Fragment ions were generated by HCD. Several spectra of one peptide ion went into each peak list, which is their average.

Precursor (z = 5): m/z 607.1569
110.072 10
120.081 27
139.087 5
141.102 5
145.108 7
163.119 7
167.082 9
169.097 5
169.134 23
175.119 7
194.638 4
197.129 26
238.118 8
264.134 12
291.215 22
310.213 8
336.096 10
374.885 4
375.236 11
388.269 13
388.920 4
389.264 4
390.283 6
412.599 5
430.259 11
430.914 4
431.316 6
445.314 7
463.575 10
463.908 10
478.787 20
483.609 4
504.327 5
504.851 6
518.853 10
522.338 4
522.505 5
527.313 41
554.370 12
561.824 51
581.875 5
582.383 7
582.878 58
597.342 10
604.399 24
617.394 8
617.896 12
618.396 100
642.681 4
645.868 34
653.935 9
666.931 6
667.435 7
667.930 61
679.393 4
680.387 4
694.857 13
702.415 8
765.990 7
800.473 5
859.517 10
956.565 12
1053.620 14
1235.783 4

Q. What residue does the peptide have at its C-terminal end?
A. Arginine (R)

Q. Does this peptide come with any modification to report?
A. Modified: yes (an iTRAQ 4-plex tag on the N-terminus, an iTRAQ 4-plex tag on K1, an iTRAQ 4-plex tag on K2, phosphorylation on S15 and an iTRAQ 4-plex tag on K19).

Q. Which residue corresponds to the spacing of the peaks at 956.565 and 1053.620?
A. The distance between the peaks is 97.055, which fits the residue mass of proline (P), 97.053.

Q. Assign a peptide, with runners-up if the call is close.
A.
- (itraq4)-K(itraq4)K(itraq4)TVFAGAVPVLPAS(ph)PPPK(itraq4)DSLR (confident)

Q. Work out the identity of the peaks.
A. [(175.119, "y1+"), (375.236, "y3+"), (859.517, "y6+"), (430.259, "y6++"), (956.565, "y7+"), (478.787, "y7++"), (1053.620, "y8+"), (527.313, "y8++"), (694.857, "y11++"), (463.575, "y11+++"), (445.314, "b4++"), (518.853, "b5++"), (554.370, "b6++"), (582.878, "b7++"), (388.920, "b7+++"), (1235.783, "b8+"), (618.396, "b8++"), (412.599, "b8+++"), (667.930, "b9++"), (765.990, "b11++"), (561.824, "y9-H3PO4++"), (597.342, "y10-H3PO4++"), (645.868, "y11-H3PO4++"), (702.415, "y12-H3PO4++"), (800.473, "y14-H3PO4++"), (141.102, "int PA-CO"), (169.097, "int PA"), (169.134, "int VP-CO"), (197.129, "int VP"), (310.213, "int PVL"), (336.096, "int PAS(ph)"), (679.393, "int PPPK(itraq4)D"), (120.081, "imm. F"), (145.108, "tag ion"), (463.908, "y11+++ isotope")]